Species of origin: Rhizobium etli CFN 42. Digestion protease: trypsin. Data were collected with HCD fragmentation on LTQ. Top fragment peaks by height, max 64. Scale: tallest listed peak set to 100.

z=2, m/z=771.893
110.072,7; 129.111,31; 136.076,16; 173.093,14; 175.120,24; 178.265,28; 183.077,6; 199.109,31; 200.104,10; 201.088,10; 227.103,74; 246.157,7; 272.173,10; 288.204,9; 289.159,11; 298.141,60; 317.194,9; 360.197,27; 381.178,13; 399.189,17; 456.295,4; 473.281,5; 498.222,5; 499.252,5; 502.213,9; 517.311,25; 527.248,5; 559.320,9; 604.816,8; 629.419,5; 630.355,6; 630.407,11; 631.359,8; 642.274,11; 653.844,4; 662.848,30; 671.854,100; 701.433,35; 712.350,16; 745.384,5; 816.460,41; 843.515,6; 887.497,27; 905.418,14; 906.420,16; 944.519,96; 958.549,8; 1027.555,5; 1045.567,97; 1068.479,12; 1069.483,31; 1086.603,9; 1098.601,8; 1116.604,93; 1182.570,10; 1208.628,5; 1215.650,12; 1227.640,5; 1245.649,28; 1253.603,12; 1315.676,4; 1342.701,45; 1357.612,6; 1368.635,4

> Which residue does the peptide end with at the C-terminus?
Arginine, R.

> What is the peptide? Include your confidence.
AQ[+0.9840]PEATGADAISLAAR (probable)

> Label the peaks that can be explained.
[(671.854, "y14^2+"), (1045.567, "y11"), (944.519, "y10"), (1116.604, "y12"), (227.103, "int. Q[+0.9840]P"), (298.141, "b3"), (1342.701, "y14"), (816.460, "y8"), (701.433, "y7"), (199.109, "int. Q[+0.9840]P-CO"), (662.848, "y14-H2O^2+"), (1245.649, "y13"), (887.497, "y9"), (517.311, "y5"), (175.120, "y1"), (399.189, "int. PEAT"), (173.093, "a2"), (201.088, "b2"), (317.194, "y3"), (1098.601, "y12-H2O"), (246.157, "y2"), (183.077, "b2-H2O"), (1227.640, "y13-H2O"), (1027.555, "y11-H2O"), (527.248, "int. PEATGA"), (498.222, "b5")]

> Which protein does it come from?
Pyruvate kinase (pykA, Q2K4D8), residues 349 to 364.